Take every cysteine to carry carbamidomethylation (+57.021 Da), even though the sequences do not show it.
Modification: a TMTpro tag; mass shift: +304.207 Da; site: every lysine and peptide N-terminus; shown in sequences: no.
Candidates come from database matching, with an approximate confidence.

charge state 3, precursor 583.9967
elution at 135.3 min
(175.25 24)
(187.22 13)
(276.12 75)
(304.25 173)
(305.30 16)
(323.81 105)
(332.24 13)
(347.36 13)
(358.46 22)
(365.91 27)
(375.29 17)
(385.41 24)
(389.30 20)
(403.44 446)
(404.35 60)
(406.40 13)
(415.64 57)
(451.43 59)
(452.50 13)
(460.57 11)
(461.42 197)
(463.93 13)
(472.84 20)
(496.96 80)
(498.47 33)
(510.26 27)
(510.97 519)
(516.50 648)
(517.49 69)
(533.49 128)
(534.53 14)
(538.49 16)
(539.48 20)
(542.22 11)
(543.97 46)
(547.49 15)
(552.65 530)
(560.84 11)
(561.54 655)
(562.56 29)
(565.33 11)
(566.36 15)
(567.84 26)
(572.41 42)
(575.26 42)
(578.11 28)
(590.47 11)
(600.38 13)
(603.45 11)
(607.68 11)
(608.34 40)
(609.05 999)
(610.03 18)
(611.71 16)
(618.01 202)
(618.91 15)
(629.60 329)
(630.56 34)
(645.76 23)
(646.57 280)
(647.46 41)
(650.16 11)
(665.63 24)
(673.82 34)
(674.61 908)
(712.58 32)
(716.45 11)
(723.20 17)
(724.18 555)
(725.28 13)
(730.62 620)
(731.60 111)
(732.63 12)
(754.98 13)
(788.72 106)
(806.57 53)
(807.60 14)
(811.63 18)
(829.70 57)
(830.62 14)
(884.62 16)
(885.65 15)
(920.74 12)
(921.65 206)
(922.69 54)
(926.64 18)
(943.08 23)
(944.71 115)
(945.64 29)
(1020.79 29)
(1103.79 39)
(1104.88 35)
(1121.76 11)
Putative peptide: DILCDVTLIVER
Estimated probability: 99%
Share of listed intensity explained: 89%; Protein: Transcription regulator protein BACH2 (BACH2, Q9BYV9)
Matched peaks: 175.25 y1 +R, 304.25 y2 +E, 403.44 y3 +V, 516.50 y4 +I, 629.60 y5 +L, 730.62 y6 +T, 365.91 y6 2+, 829.70 y7 +V, 415.64 y7 2+, 944.71 y8 +D, 472.84 y8 2+, 533.49 b2 +DI, 646.57 b3 +L, 323.81 b3 2+, 806.57 b4 +C, 921.65 b5 +D, 461.42 b5 2+, 1020.79 b6 +V, 510.97 b6 2+, 561.54 b7 2+ +T, 618.01 b8 2+ +L, 674.61 b9 2+ +I, 724.18 b10 2+ +V, 788.72 b11 2+ +E, 385.41 y3-H2O, 498.47 y4-H2O, 712.58 y6-H2O, 543.97 y9-H2O 2+, 1103.79 b7-H2O, 609.05 b8-H2O 2+, 665.63 b9-H2O 2+, 552.65 b7-H2O 2+ or y9 2+, 404.35 y3 13C, 517.49 y4 13C, 534.53 b2 13C, 630.56 y5 13C, 647.46 b3 13C, 731.60 y6 13C, 807.60 b4 13C, 830.62 y7 13C, 922.69 b5 13C, 945.64 y8 13C

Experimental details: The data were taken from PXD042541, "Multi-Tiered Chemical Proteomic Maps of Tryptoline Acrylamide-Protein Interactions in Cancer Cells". Organism of origin: Homo sapiens. Sample details: strain: Ramos; material: cells. Proteins were cut into peptides with trypsin. Fragmentation method: CID. Fragment m/z values are accurate only to about 0.5.